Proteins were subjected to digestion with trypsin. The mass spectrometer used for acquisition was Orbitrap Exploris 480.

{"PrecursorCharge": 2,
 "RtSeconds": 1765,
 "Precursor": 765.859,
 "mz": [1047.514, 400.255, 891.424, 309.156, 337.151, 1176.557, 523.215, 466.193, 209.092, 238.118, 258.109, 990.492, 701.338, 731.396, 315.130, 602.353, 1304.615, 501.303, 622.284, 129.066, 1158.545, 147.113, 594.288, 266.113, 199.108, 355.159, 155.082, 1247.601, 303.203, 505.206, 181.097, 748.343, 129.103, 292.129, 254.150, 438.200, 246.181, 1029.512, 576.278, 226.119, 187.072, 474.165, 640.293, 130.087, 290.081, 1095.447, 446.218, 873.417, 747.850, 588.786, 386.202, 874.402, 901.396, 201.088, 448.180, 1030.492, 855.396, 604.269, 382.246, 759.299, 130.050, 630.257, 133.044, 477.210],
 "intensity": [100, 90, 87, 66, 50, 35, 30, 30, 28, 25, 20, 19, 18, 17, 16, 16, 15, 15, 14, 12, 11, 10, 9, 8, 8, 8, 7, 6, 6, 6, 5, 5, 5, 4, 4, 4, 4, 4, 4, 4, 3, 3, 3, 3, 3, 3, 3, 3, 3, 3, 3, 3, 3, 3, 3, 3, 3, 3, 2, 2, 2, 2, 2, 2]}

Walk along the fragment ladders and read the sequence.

The precursor is at m/z 765.859, its charge is 2+, and its neutral mass is 1529.703 Da.

y ions: C-terminus first, starting mass water plus a proton (19.018):
y1 147.113: +128.095 = K
y2 246.181: +99.068 = V
y3 303.203: +57.022 = G
y4 400.255: +97.052 = P
y5 501.303: +101.048 = T
y6 602.353: +101.050 = T
y7 731.396: +129.043 = E
y8 891.424: +160.028 = C(+57.02)
y9 990.492: +99.068 = V
y10 1047.514: +57.022 = G
y11 1176.557: +129.043 = E
y12 1247.601: +71.044 = A
y13 1304.615: +57.014 = G
From the final y ion to the full peptide (MH+): 226.10 = a mass that would fit E + P

b series, read from the N-terminus, beginning at a proton (1.007):
b(n) 355.159: +354.152 = a stretch of undetermined residues
b(n) 640.293: +285.134 = a mass that would fit E + R, or V + W

Reading, N- to C-terminus: [226.10 Da]GAEGVC(+57.02)ETTPGVK (unresolved stretches are given as masses).

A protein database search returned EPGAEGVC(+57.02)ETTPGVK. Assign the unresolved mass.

Gap 226.10 -> EP (226.095)
The whole peptide comes to 1529.703 Da, against 1529.703 measured.

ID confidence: 99%
Explained peaks:
int GA	129.066
y1-H2O	129.103
y1-NH3	130.087
immonium C(cam)	133.044
y1	147.113
int PG	155.082
int EG	187.072
a2	199.108
int AE	201.088
b2-H2O	209.092
int PGA	226.119
y2	246.181
int PGV	254.150
int GAE	258.109
b3-H2O	266.113
int C(+57.02)E	290.081
y3	303.203
int GAEG	315.130
b4-H2O	337.151
b4	355.159
y4-H2O	382.246
y4	400.255
y8(2+)	446.218
b5-H2O	466.193
y5	501.303
b6-H2O	523.215
y11(2+)	588.786
y6	602.353
b7-H2O	622.284
b7	640.293
y14(2+)	701.338
y7	731.396
y8-H2O	873.417
y8-NH3	874.402
y8	891.424
y9	990.492
y10-H2O	1029.512
y10-NH3	1030.492
y10	1047.514
y11-H2O	1158.545
y11	1176.557
y12	1247.601
y13	1304.615